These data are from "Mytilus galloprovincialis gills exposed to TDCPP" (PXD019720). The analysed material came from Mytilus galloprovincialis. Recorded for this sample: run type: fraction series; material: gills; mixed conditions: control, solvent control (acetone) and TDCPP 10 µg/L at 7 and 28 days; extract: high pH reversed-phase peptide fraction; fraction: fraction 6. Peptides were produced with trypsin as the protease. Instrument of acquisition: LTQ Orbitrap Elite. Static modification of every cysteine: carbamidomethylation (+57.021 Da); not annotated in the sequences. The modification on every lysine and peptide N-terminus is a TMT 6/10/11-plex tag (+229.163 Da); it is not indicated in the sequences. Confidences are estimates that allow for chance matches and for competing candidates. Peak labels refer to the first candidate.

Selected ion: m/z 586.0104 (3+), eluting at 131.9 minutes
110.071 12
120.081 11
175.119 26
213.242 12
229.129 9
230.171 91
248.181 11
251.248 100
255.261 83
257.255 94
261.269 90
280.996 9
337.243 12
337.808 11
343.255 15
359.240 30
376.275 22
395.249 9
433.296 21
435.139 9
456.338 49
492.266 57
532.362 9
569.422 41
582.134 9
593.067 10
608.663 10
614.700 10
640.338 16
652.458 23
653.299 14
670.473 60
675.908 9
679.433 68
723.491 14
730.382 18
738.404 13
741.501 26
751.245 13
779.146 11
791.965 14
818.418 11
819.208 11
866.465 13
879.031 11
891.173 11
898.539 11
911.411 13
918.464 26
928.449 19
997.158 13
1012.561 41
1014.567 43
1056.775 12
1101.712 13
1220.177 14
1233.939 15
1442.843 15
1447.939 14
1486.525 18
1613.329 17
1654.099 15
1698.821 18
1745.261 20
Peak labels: 175.119 [y_1] | 359.240 [y_3] | 730.382 [y_6] | 918.464 [y_8] | 343.255 [b_1] | 456.338 [b_2] | 569.422 [b_3] | 670.473 [b_4] | 741.501 [b_5] | 229.129 [y_2-NH3] | 652.458 [b_4-H2O] | 723.491 [b_5-H2O] | 230.171 [intact tag]
Candidates, best first:
1) LILTAPTSQQDLAR (0.99)
PTMs: only the fixed ones | Chemical formula: C74[13C]4H135N20[15N]O24 | Calculated mass: 1755.0093 Da | Error: +0.0 ppm | Share of listed intensity explained: 27% | Bond coverage: 9 of 13 | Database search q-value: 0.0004 | Protein: UTP--glucose-1-phosphate uridylyltransferase (MGAL_10B071031, A0A8B6ET33) | Species: Mytilus galloprovincialis | Residues whose order the peaks leave open: T7-S8, Q9-D11, L12-A13